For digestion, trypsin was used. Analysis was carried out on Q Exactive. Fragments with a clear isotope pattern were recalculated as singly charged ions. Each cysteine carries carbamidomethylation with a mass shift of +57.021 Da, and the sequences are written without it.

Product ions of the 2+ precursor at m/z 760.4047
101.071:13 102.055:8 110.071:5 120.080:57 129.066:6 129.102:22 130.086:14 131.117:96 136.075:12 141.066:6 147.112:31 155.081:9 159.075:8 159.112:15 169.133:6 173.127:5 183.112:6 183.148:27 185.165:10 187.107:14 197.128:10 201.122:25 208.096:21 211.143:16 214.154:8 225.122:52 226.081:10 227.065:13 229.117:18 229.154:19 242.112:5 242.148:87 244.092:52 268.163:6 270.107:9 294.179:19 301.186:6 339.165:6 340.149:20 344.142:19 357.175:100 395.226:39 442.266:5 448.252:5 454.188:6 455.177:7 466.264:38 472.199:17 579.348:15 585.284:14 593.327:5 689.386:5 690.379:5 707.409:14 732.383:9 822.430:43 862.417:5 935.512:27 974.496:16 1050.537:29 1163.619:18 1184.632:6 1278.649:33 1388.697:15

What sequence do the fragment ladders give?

Precursor m/z 760.4047, charge 2+, neutral mass 1518.795 Da.

The y series goes from the C-terminus, and its starting value is water plus a proton (19.018):
y1 147.112: +128.094 = K
y2 294.179: +147.067 = F
y3 395.226: +101.047 = T
y4 466.264: +71.038 = A
y5 579.348: +113.084 = L/I
y6 707.409: +128.061 = Q
y7 822.430: +115.021 = D
y8 935.512: +113.082 = L/I
y9 1050.537: +115.025 = D
y10 1163.619: +113.082 = L/I
y11 1278.649: +115.030 = D
Whole peptide (MH+) minus the last y ion: 241.15 = possibly L/I + Q (order not shown)

Reading from the N-terminal end, the b series starts at a proton (1.007):
b2 242.148: +241.141 = possibly L/I + Q (order not shown)
b3 357.175: +115.027 = D
b5 585.284: +228.109 = possibly D + L/I, or E + V, or M + P (order not shown)

Together the steps give [gap 241.141]DLDLDQLATFK, with each open stretch written as its mass. Mass does not tell L from I, so L stands for either.

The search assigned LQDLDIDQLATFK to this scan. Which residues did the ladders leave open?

LQ accounts for the 241.141 gap (calc. 241.143).
Peptide mass: 1518.793 Da (calculated).

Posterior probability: 99%
What each peak is: b3 (357.175) | b2 (242.148) | immonium F (120.080) | internal-QD (244.092) | b2-17 (225.122) | y7 (822.430) | y3 (395.226) | y4 (466.264) | y11 (1278.649) | y1 (147.112) | y9 (1050.537) | y8 (935.512) | internal-DL-28 (201.122) | y1-18 (129.102) | b3-17 (340.149) | y2 (294.179) | internal-DLD (344.142) | y10 (1163.619) | internal-DL (229.117) | internal-QDLD (472.199) | y5 (579.348) | y12-18 (1388.697) | y1-17 (130.086) | y6 (707.409) | b5 (585.284) | immonium Q (101.071) | a2 (214.154) | b3-18 (339.165) | y6-17 (690.379) | y4-18 (448.252)